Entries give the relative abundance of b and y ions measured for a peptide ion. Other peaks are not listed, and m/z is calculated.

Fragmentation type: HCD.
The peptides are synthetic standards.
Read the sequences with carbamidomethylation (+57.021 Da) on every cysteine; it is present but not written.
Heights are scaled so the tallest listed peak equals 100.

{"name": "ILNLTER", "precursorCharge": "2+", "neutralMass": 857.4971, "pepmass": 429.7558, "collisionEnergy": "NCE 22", "mz": [175.119, 227.175, 304.162, 316.672, 341.218, 373.214, 405.209, 518.293, 632.336, 745.420], "intensity": [1.0, 29.0, 2.0, 2.0, 7.0, 3.0, 11.0, 12.0, 100.0, 22.0], "assignment": ["y1", "b2", "y2", "y5 2+", "b3", "y6 2+", "y3", "y4", "y5", "y6"]}

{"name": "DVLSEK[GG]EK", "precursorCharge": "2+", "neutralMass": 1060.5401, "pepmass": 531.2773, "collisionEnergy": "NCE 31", "mz": [147.113, 215.103, 276.155, 328.187, 415.219, 424.230, 473.764, 518.293, 647.336, 734.368, 847.452], "intensity": [4.0, 54.0, 3.0, 6.0, 6.0, 15.0, 2.0, 13.0, 19.0, 100.0, 93.0], "assignment": ["y1", "b2", "y2", "b3", "b4", "y6 2+", "y7 2+", "y3", "y4", "y5", "y6"]}

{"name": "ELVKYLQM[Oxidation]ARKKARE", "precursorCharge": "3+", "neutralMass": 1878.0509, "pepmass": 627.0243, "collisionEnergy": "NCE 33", "mz": [148.060, 243.134, 342.202, 375.199, 429.767, 503.294, 567.314, 623.856, 624.842, 631.389, 633.361, 705.388, 769.435, 818.969, 875.511], "intensity": [7.8, 68.8, 5.2, 2.6, 3.9, 5.2, 10.4, 36.4, 6.5, 5.2, 5.2, 100.0, 66.2, 28.6, 1.3], "assignment": ["y1", "b2", "b3", "y3", "y7 2+", "y4", "y9 2+", "y10 2+", "b10 2+", "y5", "b5", "y11 2+", "y12 2+", "y13 2+", "y14 2+"]}

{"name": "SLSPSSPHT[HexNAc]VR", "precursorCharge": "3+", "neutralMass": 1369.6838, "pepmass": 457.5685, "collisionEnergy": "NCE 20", "mz": [201.123, 288.155, 493.749, 542.275, 585.791, 812.426], "intensity": [29.0, 9.0, 3.0, 34.0, 100.0, 2.0], "assignment": ["b2", "b3", "y7 2+", "y8 2+", "y9 2+", "y5"]}